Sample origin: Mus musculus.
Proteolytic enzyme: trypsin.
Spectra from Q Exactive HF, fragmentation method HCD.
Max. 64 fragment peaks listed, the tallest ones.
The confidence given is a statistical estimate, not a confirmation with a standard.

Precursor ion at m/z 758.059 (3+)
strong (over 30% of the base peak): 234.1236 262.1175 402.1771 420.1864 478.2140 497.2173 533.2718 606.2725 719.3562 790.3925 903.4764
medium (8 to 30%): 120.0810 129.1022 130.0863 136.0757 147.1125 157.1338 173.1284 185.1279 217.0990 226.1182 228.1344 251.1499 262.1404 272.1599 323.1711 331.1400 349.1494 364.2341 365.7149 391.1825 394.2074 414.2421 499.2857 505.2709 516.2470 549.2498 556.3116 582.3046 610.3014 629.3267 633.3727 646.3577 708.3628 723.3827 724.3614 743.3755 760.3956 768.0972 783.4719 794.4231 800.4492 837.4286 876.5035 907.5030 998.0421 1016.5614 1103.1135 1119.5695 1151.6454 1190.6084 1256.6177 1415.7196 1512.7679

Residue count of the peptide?
A total of 22 residues.

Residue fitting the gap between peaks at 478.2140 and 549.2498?
Between the peaks lies a gap of 71.0358, matching alanine (A), for which the residue mass is 71.0371.

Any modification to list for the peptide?
Negative.

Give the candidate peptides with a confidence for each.
NFSAIINPPQACILAIGASEDK 0.99

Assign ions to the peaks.
120.0810 imm(F); 129.1022 y1-18; 130.0863 y1-17; 147.1125 y1; 157.1338 AI-28 internal; 185.1279 AI internal; 217.0990 CI internal; 226.1182 PQ internal; 228.1344 IN internal; 234.1236 a2; 262.1175 b2; 262.1404 y2; 272.1599 SAI internal; 323.1711 PPQ internal; 331.1400 b3-18; 349.1494 b3; 391.1825 y3; 394.2074 PPQA internal; 402.1771 b4-18; 420.1864 b4; 478.2140 y4; 497.2173 PPQAC internal; 516.2470 b5-17; 533.2718 b5; 549.2498 y5; 606.2725 y6; 610.3014 PPQACI internal; 629.3267 b6-17; 646.3577 b6; 708.3628 y14^2; 719.3562 y7; 743.3755 b7-17; 760.3956 b7; 790.3925 y8; 903.4764 y9; 1016.5614 y10; 1119.5695 y11; 1190.6084 y12; 1256.6177 b12; 1415.7196 y14; 1512.7679 y15
Probable co-eluting peptide: LHLPTAPPPLNEGESLVSRILQLGPPGTK (4+, m/z 758.68): 251.1499 b2; 364.2341 b3; 499.2857 y5; 556.3116 y6; 633.3727 b6